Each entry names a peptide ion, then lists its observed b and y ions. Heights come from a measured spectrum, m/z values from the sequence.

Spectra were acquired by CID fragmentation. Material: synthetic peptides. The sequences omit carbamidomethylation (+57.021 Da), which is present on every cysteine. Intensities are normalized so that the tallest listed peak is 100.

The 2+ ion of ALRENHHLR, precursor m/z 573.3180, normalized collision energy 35
[175.119 34] y1
[185.128 5] b2
[281.664 1] y4++
[288.203 22] y2
[341.230 31] b3
[361.191 6] b6++
[403.207 5] y6++
[425.262 30] y3
[429.720 46] b7++
[470.272 43] b4
[481.257 26] y7++
[486.262 76] b8++
[537.799 31] y8++
[562.321 32] y4
[584.315 20] b5
[676.364 53] y5
[721.374 43] b6
[805.406 38] y6
[858.433 35] b7
[961.507 4] y7
[971.517 100] b8

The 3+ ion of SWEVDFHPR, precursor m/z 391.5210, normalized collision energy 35
[175.119 2] y1
[205.119 1] y3++
[272.172 6] y2
[274.119 31] b2
[278.653 26] y4++
[336.167 2] y5++
[385.701 19] y6++
[403.161 2] b3
[409.231 2] y3
[450.222 100] y7++
[502.230 1] b4
[543.262 5] y8++
[556.299 2] y4
[617.257 4] b5
[671.326 2] y5
[770.394 1] y6
[899.437 1] y7

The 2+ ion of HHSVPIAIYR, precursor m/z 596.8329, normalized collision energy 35
[175.119 1] y1
[275.125 38] b2
[318.197 1] y5++
[336.185 1] b6++
[338.182 1] y2
[362.157 2] b3
[416.258 1] y7++
[428.245 1] b8++
[451.266 1] y3
[459.774 1] y8++
[461.226 6] b4
[522.303 2] y4
[528.303 98] y9++
[558.278 2] b5
[635.388 1] y5
[671.362 1] b6
[732.440 32] y6
[742.399 1] b7
[831.509 16] y7
[855.484 1] b8
[918.541 100] y8
[1018.547 2] b9
[1055.600 4] y9

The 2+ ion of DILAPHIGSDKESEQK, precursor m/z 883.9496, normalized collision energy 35
[275.171 3] y2
[342.202 8] b3
[404.214 1] y3
[409.232 1] b8++
[413.239 5] b4
[491.246 7] y4
[504.236 1] y9++
[510.261 2] b10++
[510.292 2] b5
[560.778 3] y10++
[574.309 1] b11++
[620.289 8] y5
[629.307 21] y11++
[647.351 9] b6
[677.833 100] y12++
[682.346 2] b13++
[713.352 37] y13++
[746.868 3] b14++
[748.384 20] y6
[760.435 21] b7
[769.894 21] y14++
[810.897 12] b15++
[817.457 10] b8
[826.436 40] y15++
[863.411 8] y7
[904.489 2] b9
[950.443 7] y8
[1007.464 49] y9
[1019.516 17] b10
[1120.548 18] y10
[1147.611 6] b11
[1257.607 8] y11
[1276.653 4] b12
[1354.660 66] y12
[1363.685 2] b13
[1425.697 5] y13
[1492.728 15] b14
[1538.781 1] y14
[1620.786 2] b15